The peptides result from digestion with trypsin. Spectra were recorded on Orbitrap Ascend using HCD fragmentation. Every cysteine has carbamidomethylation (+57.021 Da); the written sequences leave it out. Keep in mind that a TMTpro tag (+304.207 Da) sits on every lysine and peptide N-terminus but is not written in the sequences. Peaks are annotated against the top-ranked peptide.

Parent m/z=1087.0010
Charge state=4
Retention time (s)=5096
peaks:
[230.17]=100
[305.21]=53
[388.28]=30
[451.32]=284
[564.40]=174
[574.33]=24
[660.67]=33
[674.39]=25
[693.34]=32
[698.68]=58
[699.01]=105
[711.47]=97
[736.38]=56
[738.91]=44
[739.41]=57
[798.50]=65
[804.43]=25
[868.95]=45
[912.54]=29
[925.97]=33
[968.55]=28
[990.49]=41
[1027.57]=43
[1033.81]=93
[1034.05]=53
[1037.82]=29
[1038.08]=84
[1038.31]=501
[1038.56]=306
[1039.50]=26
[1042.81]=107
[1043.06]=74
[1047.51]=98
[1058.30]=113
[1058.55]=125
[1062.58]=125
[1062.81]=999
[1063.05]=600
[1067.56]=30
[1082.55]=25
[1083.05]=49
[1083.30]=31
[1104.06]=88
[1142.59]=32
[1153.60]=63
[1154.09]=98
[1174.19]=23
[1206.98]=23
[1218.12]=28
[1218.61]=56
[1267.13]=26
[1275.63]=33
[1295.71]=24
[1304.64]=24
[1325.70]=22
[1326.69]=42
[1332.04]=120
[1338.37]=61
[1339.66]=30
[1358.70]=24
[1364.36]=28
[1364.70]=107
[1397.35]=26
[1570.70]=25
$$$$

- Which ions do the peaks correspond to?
  451.32 -> y1; 564.40 -> y2; 711.47 -> y3; 798.50 -> y4; 912.54 -> y5; 1027.57 -> y6; 1142.59 -> y7; 574.33 -> b5^2+; 674.39 -> b7^2+; 738.91 -> b8^2+; 804.43 -> b9^2+; 868.95 -> b10^2+; 925.97 -> b11^2+; 990.49 -> b12^2+; 660.67 -> b12^3+; 1047.51 -> b13^2+; 698.68 -> b13^3+; 1104.06 -> b14^2+; 736.38 -> b14^3+; 1153.60 -> b15^2+; 1218.12 -> b16^2+; 1570.70 -> y11-H3PO4; 305.21 -> whole tag; 699.01 -> b13^3+ isotope; 739.41 -> b8^2+ isotope; 1218.61 -> b16^2+ isotope

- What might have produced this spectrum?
  SKEGHSLEMENENLVENGADS(ph)DEDDNSFLK [99%]

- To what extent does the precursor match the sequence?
  We calculate m/z 1087.0122, so the error is -10.3 ppm.

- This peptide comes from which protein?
  LIM domain and actin-binding protein 1 (LIMA1, Q9UHB6, Homo sapiens), residues 666 to 695.

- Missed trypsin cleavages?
  missed=1; after K2.

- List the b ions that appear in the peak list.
  b5, b7, b8, b9, b10, b11, b12, b13, b14, b15 and b16.